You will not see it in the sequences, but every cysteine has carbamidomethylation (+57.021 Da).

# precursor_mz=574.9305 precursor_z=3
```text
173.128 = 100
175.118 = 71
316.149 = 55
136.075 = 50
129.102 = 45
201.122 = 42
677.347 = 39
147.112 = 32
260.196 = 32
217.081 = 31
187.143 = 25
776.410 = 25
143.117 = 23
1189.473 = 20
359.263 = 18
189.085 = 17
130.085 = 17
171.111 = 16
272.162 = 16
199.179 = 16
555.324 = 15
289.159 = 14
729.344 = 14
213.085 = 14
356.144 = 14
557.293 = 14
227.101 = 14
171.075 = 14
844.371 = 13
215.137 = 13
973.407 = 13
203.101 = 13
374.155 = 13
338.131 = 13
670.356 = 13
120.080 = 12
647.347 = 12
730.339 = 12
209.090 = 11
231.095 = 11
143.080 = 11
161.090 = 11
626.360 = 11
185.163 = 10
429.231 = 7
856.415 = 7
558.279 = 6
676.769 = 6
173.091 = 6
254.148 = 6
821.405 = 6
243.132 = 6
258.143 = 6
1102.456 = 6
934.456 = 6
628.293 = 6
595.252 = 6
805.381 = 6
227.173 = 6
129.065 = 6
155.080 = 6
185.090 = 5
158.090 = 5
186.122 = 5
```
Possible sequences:
#1 TVAVYSEQ[Deamidated]DTGQMHR	confident
Mods: deamidation on Q8; Molecular formula: C71H111N21O27S; Calculated mass: 1721.7679 Da; Mass error: +1.0 ppm; Explained intensity: 34%; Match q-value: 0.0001; Measured neutral mass: 1721.770 Da
Fragment matches:
```text
173.128 = 100 a2
175.118 = 71 y1
316.149 = 55 unassigned
136.075 = 50 Y immonium
129.102 = 45 unassigned
201.122 = 42 b2
677.347 = 39 unassigned
147.112 = 32 unassigned
260.196 = 32 unassigned
217.081 = 31 unassigned
187.143 = 25 unassigned
776.410 = 25 unassigned
143.117 = 23 unassigned
1189.473 = 20 y10
359.263 = 18 unassigned
189.085 = 17 unassigned
130.085 = 17 unassigned
171.111 = 16 unassigned
272.162 = 16 b3
199.179 = 16 unassigned
555.324 = 15 unassigned
289.159 = 14 unassigned
729.344 = 14 y6
213.085 = 14 unassigned
356.144 = 14 unassigned
557.293 = 14 unassigned
227.101 = 14 unassigned
171.075 = 14 unassigned
844.371 = 13 y7
215.137 = 13 unassigned
973.407 = 13 y8
203.101 = 13 unassigned
374.155 = 13 unassigned
338.131 = 13 unassigned
670.356 = 13 unassigned
120.080 = 12 unassigned
647.347 = 12 unassigned
730.339 = 12 unassigned
209.090 = 11 unassigned
231.095 = 11 unassigned
143.080 = 11 unassigned
161.090 = 11 unassigned
626.360 = 11 unassigned
185.163 = 10 unassigned
429.231 = 7 unassigned
856.415 = 7 unassigned
558.279 = 6 unassigned
676.769 = 6 y11++
173.091 = 6 unassigned
254.148 = 6 b3-H2O
821.405 = 6 unassigned
243.132 = 6 unassigned
258.143 = 6 unassigned
1102.456 = 6 y9
934.456 = 6 unassigned
628.293 = 6 y5
595.252 = 6 y10++
805.381 = 6 unassigned
227.173 = 6 unassigned
129.065 = 6 unassigned
155.080 = 6 unassigned
185.090 = 5 unassigned
158.090 = 5 y1-NH3
186.122 = 5 unassigned
```

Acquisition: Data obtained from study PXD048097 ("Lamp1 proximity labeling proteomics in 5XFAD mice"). Taxon: Mus musculus. Conditions of this sample: treatment: proximity labeling with Lamp1 bait. Protein cleavage by trypsin. Precursors were fragmented using HCD; instrument: Q Exactive.